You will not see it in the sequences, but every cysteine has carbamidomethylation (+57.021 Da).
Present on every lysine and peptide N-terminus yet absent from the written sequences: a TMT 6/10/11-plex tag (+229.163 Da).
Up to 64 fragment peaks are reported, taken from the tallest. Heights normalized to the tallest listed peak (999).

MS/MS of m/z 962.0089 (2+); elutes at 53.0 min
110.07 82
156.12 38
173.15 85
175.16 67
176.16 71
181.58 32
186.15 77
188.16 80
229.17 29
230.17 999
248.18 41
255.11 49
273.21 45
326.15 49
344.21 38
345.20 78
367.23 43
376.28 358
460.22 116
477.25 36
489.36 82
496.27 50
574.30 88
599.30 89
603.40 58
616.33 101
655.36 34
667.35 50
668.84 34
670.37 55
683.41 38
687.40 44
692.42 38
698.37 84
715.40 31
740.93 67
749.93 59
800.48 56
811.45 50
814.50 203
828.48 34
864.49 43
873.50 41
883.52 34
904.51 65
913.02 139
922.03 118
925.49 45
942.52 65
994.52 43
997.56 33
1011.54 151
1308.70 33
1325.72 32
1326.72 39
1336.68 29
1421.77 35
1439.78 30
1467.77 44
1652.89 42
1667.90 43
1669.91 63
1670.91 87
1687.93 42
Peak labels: y1 +K at 376.28; y2 +I at 489.36; y3 +N at 603.40; y5 +PN at 814.50; b1 +D at 345.20; b2 +D at 460.22; b3 +R at 616.33; b4 +V at 715.40; b5 +I at 828.48; b6 +N at 942.52; y6-H3PO4 at 883.52; y7-H3PO4 at 997.56; y10-H3PO4^2+ at 683.41; y11-H3PO4^2+ at 740.93; b3-NH3 at 599.30; b4-NH3 at 698.37; b5-NH3 at 811.45; b6-NH3 at 925.49; b7-H3PO4 at 1011.54; b10-H3PO4 at 1336.68; b10-H3PO4^2+ at 668.84; a4 at 687.40; a5 at 800.48; prec-H3PO4^2+ at 913.02; internal PNN at 326.15; whole tag at 230.17
Candidate: DDRVINS(ph)PNNIK
Match confidence: 99%
Modifications: phosphorylation on S7
Elemental formula: C73[13C]8H138N21[15N]2O28P
Calculated mass: 1922.0028 Da
Precursor mass error: +0.2 ppm
Cleavages seen: 10 of 11
From protein: Serine/threonine protein kinase (PF3D7_1443000, Q8IL41)
Position in protein: 405-416
Organism: Plasmodium falciparum

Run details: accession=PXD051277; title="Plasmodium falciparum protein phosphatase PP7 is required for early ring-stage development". organism=Plasmodium falciparum 3D7. The sample: strain: 3D7 DiCre PP7-HA:loxP; material: schizonts (saponin-lysed parasite pellet); medium: RPMI 1640 with Albumax II in human erythrocytes; extract: SMOAC phosphopeptide enrichment, basic reversed-phase fractionation; tmt channels: vehicle (DMSO) vs rapamycin-induced PP7 disruption, 5 each; fraction: fraction 4. Digestion: trypsin. The fragmentation method was HCD, and the measurements were made on Orbitrap Eclipse.